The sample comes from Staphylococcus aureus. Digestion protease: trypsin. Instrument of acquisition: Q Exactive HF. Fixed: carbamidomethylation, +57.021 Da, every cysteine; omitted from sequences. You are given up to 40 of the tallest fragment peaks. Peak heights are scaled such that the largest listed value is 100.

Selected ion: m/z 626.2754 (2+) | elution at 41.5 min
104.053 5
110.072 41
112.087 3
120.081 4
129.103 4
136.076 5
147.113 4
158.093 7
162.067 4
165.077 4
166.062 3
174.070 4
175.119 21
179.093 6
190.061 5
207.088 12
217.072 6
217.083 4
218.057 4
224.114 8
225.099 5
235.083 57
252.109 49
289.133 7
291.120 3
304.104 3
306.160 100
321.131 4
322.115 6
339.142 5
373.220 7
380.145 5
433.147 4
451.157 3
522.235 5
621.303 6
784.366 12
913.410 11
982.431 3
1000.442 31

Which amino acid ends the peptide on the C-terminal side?
Arginine, R.

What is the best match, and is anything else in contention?
NHSEYVTDMR - 99%

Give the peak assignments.
M immonium	104.053
H immonium	110.072
R-17 immonium	112.087
Y immonium	136.076
y1-17	158.093
y1	175.119
internal HS-18	207.088
internal SE	217.083
a2	224.114
internal HS	225.099
b2-17	235.083
b2	252.109
y2-17	289.133
y2	306.160
b3-18	321.131
b3-17	322.115
b3	339.142
internal SEY	380.145
b4-17	451.157
y4	522.235
y5	621.303
y6	784.366
y7	913.410
y8-18	982.431
y8	1000.442

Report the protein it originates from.
NERD domain-containing protein (D7S40_11660, A0A641A525), residues 96 to 105 (other genes whose proteins hold it: 11).

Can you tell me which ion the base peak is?
Peak at m/z 306.160, assigned y2: the last 2 residues (MR), charge 1+.

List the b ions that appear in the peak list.
b2 and b3.

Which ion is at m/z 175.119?
m/z 175.119 = y1; the last residue (R), charge 1+.